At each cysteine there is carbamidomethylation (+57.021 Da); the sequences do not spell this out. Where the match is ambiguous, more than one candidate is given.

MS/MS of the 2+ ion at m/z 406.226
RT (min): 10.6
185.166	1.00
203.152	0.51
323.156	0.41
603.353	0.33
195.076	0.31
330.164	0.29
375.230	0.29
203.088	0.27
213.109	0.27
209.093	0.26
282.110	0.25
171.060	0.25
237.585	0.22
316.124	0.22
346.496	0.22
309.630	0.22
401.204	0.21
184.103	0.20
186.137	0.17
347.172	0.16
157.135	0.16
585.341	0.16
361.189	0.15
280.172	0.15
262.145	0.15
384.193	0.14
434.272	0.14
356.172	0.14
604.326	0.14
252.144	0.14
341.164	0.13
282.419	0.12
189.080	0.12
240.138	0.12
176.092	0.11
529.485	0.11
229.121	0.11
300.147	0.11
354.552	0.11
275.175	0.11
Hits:
1. [Gln->pyro-Glu]-QPTAKQR 60%
2. anything else 40%
Assigned peaks:
185.166	1.00 = n/a
203.152	0.51 = n/a
323.156	0.41 = n/a
603.353	0.33 = y5
195.076	0.31 = n/a
330.164	0.29 = n/a
375.230	0.29 = n/a
203.088	0.27 = n/a
213.109	0.27 = n/a
209.093	0.26 = b2
282.110	0.25 = n/a
171.060	0.25 = n/a
237.585	0.22 = n/a
316.124	0.22 = n/a
346.496	0.22 = n/a
309.630	0.22 = n/a
401.204	0.21 = n/a
184.103	0.20 = n/a
186.137	0.17 = n/a
347.172	0.16 = n/a
157.135	0.16 = n/a
585.341	0.16 = y5-H2O
361.189	0.15 = n/a
280.172	0.15 = n/a
262.145	0.15 = n/a
384.193	0.14 = n/a
434.272	0.14 = n/a
356.172	0.14 = n/a
604.326	0.14 = n/a
252.144	0.14 = n/a
341.164	0.13 = n/a
282.419	0.12 = n/a
189.080	0.12 = n/a
240.138	0.12 = n/a
176.092	0.11 = n/a
529.485	0.11 = n/a
229.121	0.11 = n/a
300.147	0.11 = n/a
354.552	0.11 = n/a
275.175	0.11 = n/a

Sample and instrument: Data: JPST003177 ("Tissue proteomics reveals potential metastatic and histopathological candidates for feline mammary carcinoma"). Recorded for this sample: organism: Felis catus; health: feline mammary carcinoma. Cleaved with trypsin.